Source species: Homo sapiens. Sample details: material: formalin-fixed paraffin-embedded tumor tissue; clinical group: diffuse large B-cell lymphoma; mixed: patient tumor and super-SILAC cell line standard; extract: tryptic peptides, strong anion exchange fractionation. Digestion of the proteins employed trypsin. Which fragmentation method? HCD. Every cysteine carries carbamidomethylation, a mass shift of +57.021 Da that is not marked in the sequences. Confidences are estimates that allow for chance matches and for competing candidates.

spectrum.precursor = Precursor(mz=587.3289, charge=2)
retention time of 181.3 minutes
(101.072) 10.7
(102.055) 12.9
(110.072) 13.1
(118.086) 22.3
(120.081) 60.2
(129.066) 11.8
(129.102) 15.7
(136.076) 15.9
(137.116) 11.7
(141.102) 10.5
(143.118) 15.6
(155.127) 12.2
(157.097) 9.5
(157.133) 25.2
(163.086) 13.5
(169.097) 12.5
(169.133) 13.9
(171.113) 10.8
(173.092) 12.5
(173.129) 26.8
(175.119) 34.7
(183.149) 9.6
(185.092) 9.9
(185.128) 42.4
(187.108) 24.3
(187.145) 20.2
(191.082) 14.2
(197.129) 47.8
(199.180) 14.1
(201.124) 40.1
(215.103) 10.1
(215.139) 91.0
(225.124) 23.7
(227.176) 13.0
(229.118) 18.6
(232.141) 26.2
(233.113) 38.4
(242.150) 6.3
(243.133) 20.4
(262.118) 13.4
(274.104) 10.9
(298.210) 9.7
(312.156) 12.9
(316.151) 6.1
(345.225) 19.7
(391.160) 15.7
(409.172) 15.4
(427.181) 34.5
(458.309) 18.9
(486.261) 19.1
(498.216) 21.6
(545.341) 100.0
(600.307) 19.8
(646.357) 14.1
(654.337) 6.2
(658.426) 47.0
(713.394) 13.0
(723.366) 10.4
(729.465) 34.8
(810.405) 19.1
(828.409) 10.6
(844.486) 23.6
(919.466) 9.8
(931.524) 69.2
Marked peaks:
y1	175.119
y2	232.141
y3	345.225
y4	458.309
y5	545.341
y6	658.426
y7	729.465
y8	844.486
y9	931.524
b2	243.133
b2-H2O	225.124
b3-H2O	312.156
b4-H2O	427.181
b5-H2O	498.216
a1	102.055
a2	215.139
internal IG-CO	143.118
internal AI-CO	157.133
internal IG	171.113
internal LS-CO	173.129
internal AI	185.128
internal II-CO	199.180
internal LS	201.124
internal II	227.176
internal SDA	274.104
internal LSD	316.151
First choice: Q(+0.98)LSDAISIIGR - almost certain
Molecular formula: C50H88N14O18
Calculated monoisotopic mass: 1172.6401 Da
Mass error: +2.7 ppm
Share of listed intensity explained: 56%
Bond coverage: 9 of 10
Source protein: Exportin-2 (CSE1L, P55060)
Residues: 110-120
Neutral mass: 1172.643 Da